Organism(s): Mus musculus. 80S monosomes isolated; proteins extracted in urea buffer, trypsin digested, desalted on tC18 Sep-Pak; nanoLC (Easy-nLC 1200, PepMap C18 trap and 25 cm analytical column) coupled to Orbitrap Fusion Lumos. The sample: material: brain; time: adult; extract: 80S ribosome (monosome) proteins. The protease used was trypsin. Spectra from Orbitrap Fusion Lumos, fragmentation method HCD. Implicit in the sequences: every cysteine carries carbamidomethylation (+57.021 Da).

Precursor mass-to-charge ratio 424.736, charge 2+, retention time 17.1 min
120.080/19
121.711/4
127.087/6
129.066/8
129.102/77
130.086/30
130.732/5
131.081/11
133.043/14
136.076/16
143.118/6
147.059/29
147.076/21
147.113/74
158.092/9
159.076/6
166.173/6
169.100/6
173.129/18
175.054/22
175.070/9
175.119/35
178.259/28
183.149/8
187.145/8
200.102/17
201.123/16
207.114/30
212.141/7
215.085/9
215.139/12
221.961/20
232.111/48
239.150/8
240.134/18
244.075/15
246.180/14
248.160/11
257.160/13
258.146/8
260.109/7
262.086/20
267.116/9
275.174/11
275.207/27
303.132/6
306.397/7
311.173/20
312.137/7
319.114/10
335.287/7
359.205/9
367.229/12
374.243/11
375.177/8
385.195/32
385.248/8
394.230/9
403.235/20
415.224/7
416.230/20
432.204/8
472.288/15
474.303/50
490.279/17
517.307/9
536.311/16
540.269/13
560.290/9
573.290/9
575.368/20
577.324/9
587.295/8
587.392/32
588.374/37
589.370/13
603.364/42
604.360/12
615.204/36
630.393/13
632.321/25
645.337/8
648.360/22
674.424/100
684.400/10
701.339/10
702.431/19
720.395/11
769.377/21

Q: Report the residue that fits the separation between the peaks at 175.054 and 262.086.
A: The observed gap, 87.032, agrees with the residue mass of serine (S), 87.032.

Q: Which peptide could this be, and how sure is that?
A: [+43.0058]-MSLAQKK
Est. probability: 85%

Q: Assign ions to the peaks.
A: 129.102 y1-H2O; 130.086 y1-NH3; 147.059 a1; 147.113 y1; 175.054 b1; 244.075 b2-H2O; 262.086 b2; 275.207 y2; 375.177 b3; 416.230 p-NH3 2+; 474.303 y4; 587.392 y5; 674.424 y6

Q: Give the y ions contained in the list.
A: y1, y2, y4, y5 and y6.

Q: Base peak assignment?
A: The signal at m/z 674.424 is annotated y6: the last 6 residues (SLAQKK), charge 1+.

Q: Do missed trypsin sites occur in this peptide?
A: Count: 1. Location: after K6.